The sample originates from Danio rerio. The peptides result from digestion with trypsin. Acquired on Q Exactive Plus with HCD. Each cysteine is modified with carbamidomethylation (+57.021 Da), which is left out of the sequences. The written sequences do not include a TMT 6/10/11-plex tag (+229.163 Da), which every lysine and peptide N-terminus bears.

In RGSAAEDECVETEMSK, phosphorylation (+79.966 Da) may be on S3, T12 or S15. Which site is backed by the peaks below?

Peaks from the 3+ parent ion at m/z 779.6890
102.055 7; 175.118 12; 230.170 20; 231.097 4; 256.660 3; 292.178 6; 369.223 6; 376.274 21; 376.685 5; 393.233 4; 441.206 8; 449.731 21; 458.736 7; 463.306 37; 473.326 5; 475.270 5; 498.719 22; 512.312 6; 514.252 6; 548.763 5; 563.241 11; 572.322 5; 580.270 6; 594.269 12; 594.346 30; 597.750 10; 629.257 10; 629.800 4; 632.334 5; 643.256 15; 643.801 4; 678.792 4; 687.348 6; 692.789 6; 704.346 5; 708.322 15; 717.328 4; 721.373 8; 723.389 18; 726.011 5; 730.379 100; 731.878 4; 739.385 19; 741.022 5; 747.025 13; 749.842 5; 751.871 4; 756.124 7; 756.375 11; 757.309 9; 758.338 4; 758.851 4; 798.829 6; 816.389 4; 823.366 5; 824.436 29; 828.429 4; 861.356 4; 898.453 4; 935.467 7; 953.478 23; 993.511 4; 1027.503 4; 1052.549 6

Evidence: b7++ at 498.719, y5 at 824.436 and y6 at 953.478. Fits S3. Does not fit T12. On the basis of y2 at 463.306, y3 at 594.346 and y5 at 824.436, the site that fits is S3, not S15. The modification is located at S3, i.e. RGS[Phospho]AAEDECVETEMSK.

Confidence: confident
Matched peaks:
  376.274 y1
  463.306 y2
  594.346 y3
  723.389 y4
  824.436 y5
  953.478 y6
  1052.549 y7
  376.685 b5++
  441.206 b6++
  498.719 b7++
  563.241 b8++
  643.256 b9++
  692.789 b10++
  757.309 b11++
  935.467 y6-H2O
  512.312 b3-H3PO4
  256.660 b3-H3PO4++
  292.178 b4-H3PO4++
  898.453 b7-H3PO4
  449.731 b7-H3PO4++
  1027.503 b8-H3PO4
  514.252 b8-H3PO4++
  594.269 b9-H3PO4++
  643.801 b10-H3PO4++
  708.322 b11-H3PO4++
  758.851 b12-H3PO4++
  798.829 b12-H2O++
  823.366 b13-H3PO4++
  747.025 prec-H3PO4+++
  231.097 int ET
  102.055 immonium E
  230.170 tag ion